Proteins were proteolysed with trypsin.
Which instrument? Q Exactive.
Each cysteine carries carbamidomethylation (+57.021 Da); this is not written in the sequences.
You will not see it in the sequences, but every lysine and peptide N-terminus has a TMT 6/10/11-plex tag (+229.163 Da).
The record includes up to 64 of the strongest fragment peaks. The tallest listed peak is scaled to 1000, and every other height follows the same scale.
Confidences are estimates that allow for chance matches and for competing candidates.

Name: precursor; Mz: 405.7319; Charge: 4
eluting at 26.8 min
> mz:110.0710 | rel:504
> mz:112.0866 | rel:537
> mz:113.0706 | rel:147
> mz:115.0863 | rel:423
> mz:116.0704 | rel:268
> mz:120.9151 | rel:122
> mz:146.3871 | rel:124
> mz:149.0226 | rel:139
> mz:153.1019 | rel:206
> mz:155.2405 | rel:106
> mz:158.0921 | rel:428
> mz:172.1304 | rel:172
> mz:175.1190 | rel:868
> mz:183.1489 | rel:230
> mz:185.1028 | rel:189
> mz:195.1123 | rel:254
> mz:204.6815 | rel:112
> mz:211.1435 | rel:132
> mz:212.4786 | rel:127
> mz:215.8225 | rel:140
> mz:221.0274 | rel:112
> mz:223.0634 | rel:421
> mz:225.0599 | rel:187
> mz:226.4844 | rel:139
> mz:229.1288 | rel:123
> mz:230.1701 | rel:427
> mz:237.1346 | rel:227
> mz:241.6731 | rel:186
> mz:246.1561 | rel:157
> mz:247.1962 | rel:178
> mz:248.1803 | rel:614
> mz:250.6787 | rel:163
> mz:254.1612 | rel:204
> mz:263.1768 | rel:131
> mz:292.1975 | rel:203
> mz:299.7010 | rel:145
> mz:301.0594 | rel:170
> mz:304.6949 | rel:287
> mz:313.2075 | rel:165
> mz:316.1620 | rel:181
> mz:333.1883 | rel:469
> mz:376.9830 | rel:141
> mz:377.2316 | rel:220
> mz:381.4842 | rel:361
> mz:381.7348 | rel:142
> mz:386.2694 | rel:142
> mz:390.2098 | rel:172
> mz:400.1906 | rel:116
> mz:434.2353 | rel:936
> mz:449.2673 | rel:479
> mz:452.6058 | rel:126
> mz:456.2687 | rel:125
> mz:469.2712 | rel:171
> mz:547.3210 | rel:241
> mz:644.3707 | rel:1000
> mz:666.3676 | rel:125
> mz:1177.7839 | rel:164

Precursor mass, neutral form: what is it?
The m/z less the proton mass (1.00728), all multiplied by 4, is 1618.898 Da.

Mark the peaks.
175.1190 y1
246.1561 y2
333.1883 y3
434.2353 y4
547.3210 y5
644.3707 y6
449.2673 y8(2+)
386.2694 b1
158.0921 y1-17
229.1288 y2-17
316.1620 y3-17
263.1768 b2-17(2+)
313.2075 b3-98(2+)
112.0866 imm. R-17
230.1701 tag ion

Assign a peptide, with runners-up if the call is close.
{"RRT(+79.97)PRPLTSAR": "secure"}